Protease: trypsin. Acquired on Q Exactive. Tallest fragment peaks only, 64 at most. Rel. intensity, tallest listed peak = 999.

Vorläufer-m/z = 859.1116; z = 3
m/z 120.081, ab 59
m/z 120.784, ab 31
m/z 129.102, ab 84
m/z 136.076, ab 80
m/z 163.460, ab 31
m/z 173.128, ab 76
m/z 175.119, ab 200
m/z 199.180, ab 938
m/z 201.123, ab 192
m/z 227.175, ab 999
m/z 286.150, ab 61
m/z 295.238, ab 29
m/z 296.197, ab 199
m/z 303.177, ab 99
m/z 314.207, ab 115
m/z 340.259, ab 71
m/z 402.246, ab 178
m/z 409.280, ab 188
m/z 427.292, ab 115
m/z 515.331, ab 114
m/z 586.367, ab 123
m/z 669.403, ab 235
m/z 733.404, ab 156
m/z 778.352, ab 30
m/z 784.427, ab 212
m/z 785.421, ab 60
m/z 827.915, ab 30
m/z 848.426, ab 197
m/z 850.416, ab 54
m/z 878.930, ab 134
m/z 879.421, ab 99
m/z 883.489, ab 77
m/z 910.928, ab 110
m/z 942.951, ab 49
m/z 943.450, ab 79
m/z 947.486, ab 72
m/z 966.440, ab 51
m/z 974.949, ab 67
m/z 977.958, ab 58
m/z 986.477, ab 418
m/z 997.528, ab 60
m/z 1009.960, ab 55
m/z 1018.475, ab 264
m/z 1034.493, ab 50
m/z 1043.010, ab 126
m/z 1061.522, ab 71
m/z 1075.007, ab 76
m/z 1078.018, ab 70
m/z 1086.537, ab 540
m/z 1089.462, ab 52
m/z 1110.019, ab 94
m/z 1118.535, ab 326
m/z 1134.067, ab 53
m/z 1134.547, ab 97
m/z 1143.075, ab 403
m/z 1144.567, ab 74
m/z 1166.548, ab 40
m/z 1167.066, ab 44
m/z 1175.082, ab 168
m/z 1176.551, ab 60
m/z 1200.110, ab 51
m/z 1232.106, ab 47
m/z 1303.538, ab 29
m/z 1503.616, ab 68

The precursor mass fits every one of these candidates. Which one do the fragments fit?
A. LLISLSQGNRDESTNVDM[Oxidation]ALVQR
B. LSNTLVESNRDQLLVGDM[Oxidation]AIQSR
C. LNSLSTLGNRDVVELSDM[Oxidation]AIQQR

Answer: A
The b and y ion matches total 17 for A, 2 for B and 2 for C.

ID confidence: 0.99
Fragment assignments: y1 (175.119) | y2 (303.177) | y3 (402.246) | y4 (515.331) | y5 (586.367) | y6 (733.404) | y7 (848.426) | y8 (947.486) | y16++ (910.928) | y17++ (974.949) | y18++ (1018.475) | y19++ (1075.007) | y20++ (1118.535) | y21++ (1175.082) | b2 (227.175) | b3 (340.259) | b4 (427.292) | y2-NH3 (286.150) | y6-CH4SO (669.403) | y7-CH4SO (784.427) | y10-H2O (1144.567) | y16-CH4SO++ (878.930) | y17-NH3++ (966.440) | y18-NH3++ (1009.960) | y20-CH4SO++ (1086.537) | y20-NH3++ (1110.019) | y21-CH4SO++ (1143.075) | y21-NH3++ (1166.548) | b4-H2O (409.280) | b18-H2O++ (986.477) | a2 (199.180) | IS-CO internal (173.128) | IS internal (201.123) | LIS-H2O internal (296.197) | LIS internal (314.207)